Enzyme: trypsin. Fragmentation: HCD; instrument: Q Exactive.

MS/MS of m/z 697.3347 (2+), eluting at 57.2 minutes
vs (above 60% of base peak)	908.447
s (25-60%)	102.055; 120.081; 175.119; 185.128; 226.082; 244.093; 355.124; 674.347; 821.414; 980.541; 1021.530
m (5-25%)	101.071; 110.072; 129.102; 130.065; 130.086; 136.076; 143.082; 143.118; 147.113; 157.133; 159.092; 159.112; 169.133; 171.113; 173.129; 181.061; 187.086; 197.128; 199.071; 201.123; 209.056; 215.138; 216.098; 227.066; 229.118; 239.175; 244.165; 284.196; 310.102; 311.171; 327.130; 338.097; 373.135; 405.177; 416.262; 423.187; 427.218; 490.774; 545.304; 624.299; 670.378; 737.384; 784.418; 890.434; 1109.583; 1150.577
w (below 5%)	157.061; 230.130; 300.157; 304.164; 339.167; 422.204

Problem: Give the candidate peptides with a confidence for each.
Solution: ENELSFEEGAIR [very strong]

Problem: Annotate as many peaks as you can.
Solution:
102.055	a1
120.081	F immonium
157.133	internal AI-CO
173.129	internal LS-CO
175.119	y1
185.128	internal AI
201.123	internal LS
216.098	a2
226.082	b2-H2O
227.066	b2-NH3
244.093	b2
355.124	b3-H2O
373.135	b3
416.262	y4
545.304	y5
624.299	y11-NH3^2
674.347	y6
821.414	y7
890.434	y8-H2O
908.447	y8
1021.530	y9
1150.577	y10